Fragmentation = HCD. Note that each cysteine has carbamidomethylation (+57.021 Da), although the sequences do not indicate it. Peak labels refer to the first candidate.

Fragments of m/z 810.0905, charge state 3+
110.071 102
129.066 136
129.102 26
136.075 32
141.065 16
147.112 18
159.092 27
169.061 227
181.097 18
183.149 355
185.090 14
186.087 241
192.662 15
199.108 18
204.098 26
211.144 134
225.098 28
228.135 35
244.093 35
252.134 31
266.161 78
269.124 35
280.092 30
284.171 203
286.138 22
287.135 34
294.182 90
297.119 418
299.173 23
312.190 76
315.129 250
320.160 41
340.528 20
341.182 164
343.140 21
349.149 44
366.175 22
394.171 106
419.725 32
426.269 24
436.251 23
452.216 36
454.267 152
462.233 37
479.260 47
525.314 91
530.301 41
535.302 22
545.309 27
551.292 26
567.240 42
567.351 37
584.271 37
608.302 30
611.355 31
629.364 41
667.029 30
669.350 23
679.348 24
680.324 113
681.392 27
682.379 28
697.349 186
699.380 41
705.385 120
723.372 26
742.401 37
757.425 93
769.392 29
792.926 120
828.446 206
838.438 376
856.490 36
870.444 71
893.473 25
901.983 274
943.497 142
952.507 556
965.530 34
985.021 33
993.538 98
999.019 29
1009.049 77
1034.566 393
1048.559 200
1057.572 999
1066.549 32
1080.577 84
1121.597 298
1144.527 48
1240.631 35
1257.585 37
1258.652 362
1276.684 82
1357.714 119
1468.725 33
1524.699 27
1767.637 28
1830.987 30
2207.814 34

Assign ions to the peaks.
147.112 (y1 +K) | 284.171 (y2 +H) | 525.314 (y5 +AGI) | 838.438 (y8 +PSE) | 419.725 (y8++) | 1034.566 (y10 +PV) | 1121.597 (y11 +S) | 1258.652 (y12 +H) | 1357.714 (y13 +V) | 792.926 (y15++ +VQ) | 828.446 (y16++ +A) | 901.983 (y17++ +F) | 952.507 (y18++ +T) | 1009.049 (y19++ +I) | 1057.572 (y20++ +P) | 705.385 (y20+++) | 315.129 (b3 +EGQ) | 943.497 (b9) | 129.102 (y1-H2O) | 266.161 (y2-H2O) | 723.372 (y7-H2O) | 1240.631 (y12-H2O) | 893.473 (y17-NH3++) | 1048.559 (y20-H2O++) | 169.061 (b2-H2O) | 297.119 (b3-H2O) | 394.171 (b4-H2O) | 608.302 (b6-H2O) | 287.135 (a3) | 129.066 (int(AG)) | 183.149 (int(PI-CO)) | 185.090 (int(SP)) | 186.087 (int(GQ)) | 211.144 (int(PI)) | 225.098 (int(HS)) | 228.135 (int(VQ)) | 294.182 (int(PVP)) | 299.173 (int(AVQ)) | 312.190 (int(PIT)) | 320.160 (int(TFA)) | 629.364 (int(PITFAV)) | 110.071 (imm. H)

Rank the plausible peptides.
EGQPITFAVQVHSPVPSEAGIHK
Est. probability: 99%